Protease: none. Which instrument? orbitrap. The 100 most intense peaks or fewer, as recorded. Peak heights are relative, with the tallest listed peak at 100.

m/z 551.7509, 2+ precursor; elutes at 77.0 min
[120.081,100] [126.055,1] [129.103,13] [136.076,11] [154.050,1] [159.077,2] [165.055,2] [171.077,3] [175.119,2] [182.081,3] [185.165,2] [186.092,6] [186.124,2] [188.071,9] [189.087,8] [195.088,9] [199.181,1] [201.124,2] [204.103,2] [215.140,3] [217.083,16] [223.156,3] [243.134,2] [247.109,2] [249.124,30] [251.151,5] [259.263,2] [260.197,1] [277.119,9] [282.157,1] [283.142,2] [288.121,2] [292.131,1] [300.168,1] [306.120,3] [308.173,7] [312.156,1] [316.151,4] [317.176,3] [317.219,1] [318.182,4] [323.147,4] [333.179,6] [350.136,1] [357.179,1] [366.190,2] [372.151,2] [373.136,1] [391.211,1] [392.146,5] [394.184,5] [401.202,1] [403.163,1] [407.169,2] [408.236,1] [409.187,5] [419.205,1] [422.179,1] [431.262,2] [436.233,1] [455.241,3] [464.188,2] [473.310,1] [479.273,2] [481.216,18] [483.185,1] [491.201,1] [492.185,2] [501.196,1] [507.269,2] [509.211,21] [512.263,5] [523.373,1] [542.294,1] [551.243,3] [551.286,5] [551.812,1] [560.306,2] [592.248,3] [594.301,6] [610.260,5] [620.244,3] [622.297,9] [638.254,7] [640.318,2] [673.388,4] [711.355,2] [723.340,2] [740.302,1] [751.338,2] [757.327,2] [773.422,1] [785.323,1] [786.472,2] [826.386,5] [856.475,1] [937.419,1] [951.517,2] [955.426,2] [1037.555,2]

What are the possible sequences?
FEDAQGHIW (firm, 99%)

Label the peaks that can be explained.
[(120.081, "imm F"), (249.124, "a_2"), (277.119, "b_2"), (308.173, "internal GHI"), (318.182, "y_2"), (323.147, "internal QGH"), (372.151, "internal DAQG"), (392.146, "b_3"), (394.184, "internal AQGH"), (436.233, "internal QGHI"), (455.241, "y_3"), (512.263, "y_4"), (640.318, "y_5"), (711.355, "y_6"), (757.327, "a_7"), (785.323, "b_7"), (826.386, "y_7"), (937.419, "y_8-18"), (955.426, "y_8")]

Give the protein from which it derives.
Stromelysin-3 (MMP11, P24347), residues 347 to 355.

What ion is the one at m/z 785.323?
m/z 785.323 is identified as b_7, representing the first 7 residues (FEDAQGH), charge 1+.

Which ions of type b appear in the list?
b2, b3 and b7.

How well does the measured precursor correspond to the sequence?
m/z (calc) = 551.7513; error = -0.6 ppm.